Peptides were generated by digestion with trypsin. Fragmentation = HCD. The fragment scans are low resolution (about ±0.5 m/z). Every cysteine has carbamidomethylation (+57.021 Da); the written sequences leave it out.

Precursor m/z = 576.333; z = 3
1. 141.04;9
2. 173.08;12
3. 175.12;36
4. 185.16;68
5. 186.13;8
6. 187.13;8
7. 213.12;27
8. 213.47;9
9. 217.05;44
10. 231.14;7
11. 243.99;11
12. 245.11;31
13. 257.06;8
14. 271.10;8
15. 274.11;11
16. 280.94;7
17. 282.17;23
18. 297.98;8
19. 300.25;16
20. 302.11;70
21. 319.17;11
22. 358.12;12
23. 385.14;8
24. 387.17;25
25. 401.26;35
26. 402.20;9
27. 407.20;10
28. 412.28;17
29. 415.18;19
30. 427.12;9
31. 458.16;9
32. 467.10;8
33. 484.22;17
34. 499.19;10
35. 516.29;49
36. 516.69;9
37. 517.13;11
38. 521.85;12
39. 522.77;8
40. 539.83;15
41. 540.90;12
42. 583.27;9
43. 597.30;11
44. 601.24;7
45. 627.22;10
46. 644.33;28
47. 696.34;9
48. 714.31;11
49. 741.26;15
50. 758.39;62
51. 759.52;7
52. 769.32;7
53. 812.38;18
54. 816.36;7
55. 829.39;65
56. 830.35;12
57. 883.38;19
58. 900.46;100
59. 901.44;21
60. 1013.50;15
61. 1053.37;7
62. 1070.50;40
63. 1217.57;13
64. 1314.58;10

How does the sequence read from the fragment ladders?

With a charge of 3+, the precursor at m/z 576.333 amounts to 1725.977 Da as a neutral molecule.

y ions in order from the C-terminus, measured from water plus a proton (19.018):
y1 175.12: +156.10 = R
y3 401.26: +226.14 = a mass that would fit E + P, or L/I + L/I
y4 516.29: +115.03 = D
y5 644.33: +128.04 = K/Q
y6 758.39: +114.06 = N
y7 829.39: +71.00 = A
y8 900.46: +71.07 = A
y9 1013.50: +113.04 = L/I
y10 1070.50: +57.00 = G
y11 1217.57: +147.07 = F
y12 1314.58: +97.01 = P
Gap between the last y ion and the whole peptide (MH+): 412.40 = a gap (residues unknown)

b ions read from the N-terminal end; the starting point is a proton (1.007):
b2 213.12: +212.11 = a mass that would fit D + P, or L/I + V
b3 300.25: +87.13 = S

From b 300.25, y 1314.58 and the neutral mass: 113.16 = L/I

Sequence with mass gaps: [212.11]SLPFGLAAN(K/Q)D[226.14]R. Mass does not tell L from I, so L stands for either.

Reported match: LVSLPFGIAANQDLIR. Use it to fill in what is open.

LV weighs 212.152, for the gap of 212.11.
LI weighs 226.168, for the gap of 226.14.
The peptide's calculated mass is 1725.978 Da.

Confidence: 0.99
Explained peaks:
900.46	y8
185.16	a2
829.39	y7
758.39	y6
516.29	y4
1070.50	y10
175.12	y1
401.26	y3
644.33	y5
213.12	b2
282.17	b3-H2O
901.44	y8 isotope
415.18	y7++
812.38	y7-NH3
300.25	b3
1013.50	y9
1217.57	y11
830.35	y7 isotope
714.31	b7 or y13++
597.30	b12-H2O++
1314.58	y12
696.34	b7-H2O
402.20	y3 isotope
759.52	y6 isotope